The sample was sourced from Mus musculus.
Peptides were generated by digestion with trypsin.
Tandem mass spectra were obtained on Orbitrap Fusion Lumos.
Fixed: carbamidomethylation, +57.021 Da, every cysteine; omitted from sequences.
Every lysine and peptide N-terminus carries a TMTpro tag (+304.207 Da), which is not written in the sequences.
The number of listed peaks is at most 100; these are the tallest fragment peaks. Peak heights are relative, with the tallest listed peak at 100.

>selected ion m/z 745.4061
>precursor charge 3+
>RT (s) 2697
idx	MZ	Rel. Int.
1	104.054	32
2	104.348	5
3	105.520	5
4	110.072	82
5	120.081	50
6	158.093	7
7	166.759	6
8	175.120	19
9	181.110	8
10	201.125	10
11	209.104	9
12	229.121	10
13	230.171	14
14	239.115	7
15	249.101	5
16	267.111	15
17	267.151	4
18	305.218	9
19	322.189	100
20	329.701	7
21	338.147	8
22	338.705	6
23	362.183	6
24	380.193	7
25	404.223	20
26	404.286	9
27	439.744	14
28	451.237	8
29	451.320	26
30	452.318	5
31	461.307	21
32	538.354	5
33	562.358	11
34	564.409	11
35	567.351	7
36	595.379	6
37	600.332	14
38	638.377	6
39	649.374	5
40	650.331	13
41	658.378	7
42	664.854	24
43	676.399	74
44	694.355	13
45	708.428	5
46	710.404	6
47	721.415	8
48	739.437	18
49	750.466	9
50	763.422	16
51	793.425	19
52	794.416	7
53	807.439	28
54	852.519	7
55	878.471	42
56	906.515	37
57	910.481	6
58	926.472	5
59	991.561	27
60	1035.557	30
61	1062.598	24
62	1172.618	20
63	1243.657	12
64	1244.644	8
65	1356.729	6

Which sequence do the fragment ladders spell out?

The precursor's neutral mass is 2233.196 Da, given m/z 745.4061 and charge 3+.

y ladder, starting at 19.018 for water plus a proton, read from the C-terminus:
y1 175.120: +156.102 = R
y2 322.189: +147.069 = F
y ion 694.355: +372.166 = maybe W + W
y ion 793.425: +99.070 = V
y ion 906.515: +113.090 = L/I
y ion 1035.557: +129.042 = E
y ion 1172.618: +137.061 = H
y ion 1243.657: +71.039 = A
y ion 1356.729: +113.072 = L/I
Whole peptide (MH+) minus the last y ion: 877.47 = residues left unassigned

Reading the b ions from the N-terminus, with a proton (1.007) as the start:
b ion 461.307: +460.300 = a gap that may be R, or G + V, after taking off the terminal +304.21 (this step gives no order)
b ion 562.358: +101.051 = T
b ion 676.399: +114.041 = N
b ion 807.439: +131.040 = M
b ion 878.471: +71.032 = A
b ion 991.561: +113.090 = L/I
b ion 1062.598: +71.037 = A

What the steps support is {460.300}TNMALAHELV{372.166}FR; they leave the rest open. L is written for L/I.

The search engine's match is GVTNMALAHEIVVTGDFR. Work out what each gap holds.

The gap of 460.300 is (+304.21)-GV, calculated 460.297.
The gap of 372.166 is VTGD, calculated 372.164.
The peptide's calculated mass is 2233.185 Da.

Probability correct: 0.99
Ion assignments:
104.054: M immonium
110.072: H immonium
120.081: F immonium
158.093: y1-NH3
175.120: y1
181.110: internal AH-CO
201.125: internal VT
209.104: internal AH
239.115: internal HE-CO
249.101: internal HE-H2O
267.111: internal HE
305.218: cleaved tag
322.189: y2
338.147: internal AHE
362.183: internal HEI-H2O
380.193: internal HEI
461.307: b2
562.358: b3
600.332: b9++
664.854: b10++
676.399: b4
694.355: y6
793.425: y7
807.439: b5
878.471: b6
906.515: y8
991.561: b7
1035.557: y9
1062.598: b8
1172.618: y10
1243.657: y11
1356.729: y12